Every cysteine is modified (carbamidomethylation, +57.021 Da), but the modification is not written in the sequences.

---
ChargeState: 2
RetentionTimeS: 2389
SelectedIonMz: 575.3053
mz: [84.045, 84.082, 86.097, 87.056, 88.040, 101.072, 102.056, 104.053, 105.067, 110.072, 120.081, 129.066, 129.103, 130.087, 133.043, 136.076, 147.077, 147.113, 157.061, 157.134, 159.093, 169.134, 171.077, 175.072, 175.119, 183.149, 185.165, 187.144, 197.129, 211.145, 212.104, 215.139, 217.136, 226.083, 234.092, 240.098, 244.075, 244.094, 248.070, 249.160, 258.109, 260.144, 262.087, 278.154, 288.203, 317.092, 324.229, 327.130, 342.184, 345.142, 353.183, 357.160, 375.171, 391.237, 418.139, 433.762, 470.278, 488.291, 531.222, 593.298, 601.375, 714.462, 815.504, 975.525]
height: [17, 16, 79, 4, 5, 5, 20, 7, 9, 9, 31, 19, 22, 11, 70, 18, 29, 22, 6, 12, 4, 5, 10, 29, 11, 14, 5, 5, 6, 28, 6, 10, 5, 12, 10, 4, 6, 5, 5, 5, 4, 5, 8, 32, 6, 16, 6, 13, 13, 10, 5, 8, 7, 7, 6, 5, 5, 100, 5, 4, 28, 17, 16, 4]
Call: SSCTIIPLMK
Reliability: 0.99
Modified residues: only the fixed ones | Cleavages seen: 8 of 9 | Protein's organism: Mus musculus | Observed mass: 1148.596 Da
Ions assigned: Imm-K-NH3 at 84.08, Imm-L/I at 86.10, Imm-M at 104.05, y1-H2O at 129.10, y1-NH3 at 130.09, Imm-C(cam) at 133.04, a2 at 147.08, y1 at 147.11, b2-H2O at 157.06, b2 at 175.07, int. IP-CO at 183.15, int. TI-CO at 187.14, int. TI-H2O at 197.13, int. IP at 211.15, int. TI at 215.14, int. CT-CO at 234.09, int. CT-H2O at 244.08, int. SC at 248.07, y2-H2O at 260.14, int. CT at 262.09, y2 at 278.15, b3-H2O at 317.09, int. IIP at 324.23, int. PLM at 342.18, int. CTI-H2O at 357.16, int. CTI at 375.17, y3 at 391.24, b4-H2O at 418.14, y4-H2O at 470.28, y4 at 488.29, b5-H2O at 531.22, y5 at 601.38, y6 at 714.46, y7 at 815.50

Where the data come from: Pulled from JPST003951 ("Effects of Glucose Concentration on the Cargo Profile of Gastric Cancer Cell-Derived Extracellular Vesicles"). The sample was taken from Mus musculus. Sample details: strain: GAN-KP gastric cancer cells; material: extracellular vesicles from conditioned medium. The sample was digested using trypsin. Instrument: Q Exactive.